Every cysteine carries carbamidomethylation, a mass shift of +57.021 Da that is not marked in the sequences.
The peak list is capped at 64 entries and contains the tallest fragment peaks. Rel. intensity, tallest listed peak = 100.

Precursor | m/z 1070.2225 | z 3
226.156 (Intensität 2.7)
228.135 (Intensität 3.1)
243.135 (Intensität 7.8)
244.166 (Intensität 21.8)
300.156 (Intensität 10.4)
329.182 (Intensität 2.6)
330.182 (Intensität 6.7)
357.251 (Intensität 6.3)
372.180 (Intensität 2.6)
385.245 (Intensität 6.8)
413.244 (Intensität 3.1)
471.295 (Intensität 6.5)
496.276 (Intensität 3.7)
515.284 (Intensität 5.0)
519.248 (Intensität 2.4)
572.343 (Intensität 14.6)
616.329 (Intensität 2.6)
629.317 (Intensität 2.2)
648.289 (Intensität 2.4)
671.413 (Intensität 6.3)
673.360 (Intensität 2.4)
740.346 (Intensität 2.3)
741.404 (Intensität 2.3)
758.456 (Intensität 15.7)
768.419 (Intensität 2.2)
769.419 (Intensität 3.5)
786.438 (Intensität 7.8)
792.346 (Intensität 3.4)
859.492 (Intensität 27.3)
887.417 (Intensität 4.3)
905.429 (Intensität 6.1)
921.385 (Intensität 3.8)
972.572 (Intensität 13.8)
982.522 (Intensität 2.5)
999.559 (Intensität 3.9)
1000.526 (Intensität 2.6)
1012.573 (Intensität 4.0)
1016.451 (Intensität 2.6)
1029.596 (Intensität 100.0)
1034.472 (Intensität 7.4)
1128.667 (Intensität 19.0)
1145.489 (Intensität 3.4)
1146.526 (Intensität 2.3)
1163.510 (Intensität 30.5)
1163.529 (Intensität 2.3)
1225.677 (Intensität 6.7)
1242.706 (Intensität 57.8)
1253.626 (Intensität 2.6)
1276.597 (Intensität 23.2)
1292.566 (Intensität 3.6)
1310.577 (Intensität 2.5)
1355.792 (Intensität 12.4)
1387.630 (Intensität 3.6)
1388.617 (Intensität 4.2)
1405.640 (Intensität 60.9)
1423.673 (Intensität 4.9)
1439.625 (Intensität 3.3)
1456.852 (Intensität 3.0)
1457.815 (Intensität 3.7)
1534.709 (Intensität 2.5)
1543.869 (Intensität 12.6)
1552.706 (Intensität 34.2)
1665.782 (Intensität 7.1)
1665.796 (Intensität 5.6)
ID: IEGLTDEFEELEFLSTINVGLTSVTNLPK
Conf.: 0.99
PTMs: none | Monoisotopic mass: 3207.6439 Da | Explained intensity: 84% | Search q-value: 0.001
Peak labels:
226.156 → y2-H2O
228.135 → internal IN
243.135 → b2
244.166 → y2
300.156 → b3
329.182 → internal TIN
357.251 → y3
372.180 → internal EEL
385.245 → a4
413.244 → b4
471.295 → y4
496.276 → b5-H2O
519.248 → internal FEEL
572.343 → y5
629.317 → b6
671.413 → y6
740.346 → b7-H2O
859.492 → y8
887.417 → b8-H2O
905.429 → b8
972.572 → y9
1012.573 → y10-NH3
1016.451 → b9-H2O
1029.596 → y10
1034.472 → b9
1128.667 → y11
1163.510 → b10
1225.677 → y12-NH3
1242.706 → y12
1276.597 → b11
1355.792 → y13
1387.630 → b12-H2O
1405.640 → b12
1456.852 → y14
1534.709 → b13-H2O
1543.869 → y15
1552.706 → b13
1665.796 → b14

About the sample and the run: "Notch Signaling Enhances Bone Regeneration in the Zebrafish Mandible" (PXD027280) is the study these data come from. Sample source (organism): Danio rerio. Proteins were digested with trypsin. Analysis was carried out on Q Exactive HF. Peaks come from MaxQuant's processed lists, in which most multiply charged fragments are given as 1+.